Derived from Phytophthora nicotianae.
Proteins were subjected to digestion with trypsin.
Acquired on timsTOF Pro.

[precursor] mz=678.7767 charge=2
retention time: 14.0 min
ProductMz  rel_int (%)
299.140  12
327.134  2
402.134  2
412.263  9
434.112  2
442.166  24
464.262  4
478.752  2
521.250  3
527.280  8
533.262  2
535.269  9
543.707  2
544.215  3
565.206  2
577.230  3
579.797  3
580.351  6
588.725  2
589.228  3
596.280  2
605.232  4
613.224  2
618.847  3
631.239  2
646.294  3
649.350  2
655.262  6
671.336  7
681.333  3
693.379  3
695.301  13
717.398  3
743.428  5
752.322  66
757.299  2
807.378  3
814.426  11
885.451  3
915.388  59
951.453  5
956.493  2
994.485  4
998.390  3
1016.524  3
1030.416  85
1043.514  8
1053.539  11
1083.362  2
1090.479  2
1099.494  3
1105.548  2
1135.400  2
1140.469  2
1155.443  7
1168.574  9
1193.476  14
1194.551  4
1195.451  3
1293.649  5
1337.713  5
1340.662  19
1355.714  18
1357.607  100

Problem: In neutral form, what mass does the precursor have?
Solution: Neutral mass: 1355.539 Da; formula: (m/z − 1.00728) × 2.

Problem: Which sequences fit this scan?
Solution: YYDYGC[+71.0371]SC[+57.0215]VR (0.90)

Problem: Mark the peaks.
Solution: 521.250 y4 | 695.301 y5 | 752.322 y6 | 915.388 y7 | 1030.416 y8 | 1193.476 y9 | 327.134 b2 | 442.166 b3 | 605.232 b4 | 1083.362 b8 | 588.725 y9-NH3(2+) | 299.140 a2 | 577.230 a4

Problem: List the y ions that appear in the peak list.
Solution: y4, y5, y6, y7, y8 and y9.

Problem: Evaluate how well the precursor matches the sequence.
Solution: The theoretical value, m/z 678.7710, yields a relative error of +8.4 ppm.

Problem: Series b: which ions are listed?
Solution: b2, b3, b4 and b8.

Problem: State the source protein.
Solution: Lipase (L915_09899, W2GS81), residues 314 to 323; number of other genes with the same peptide: 3.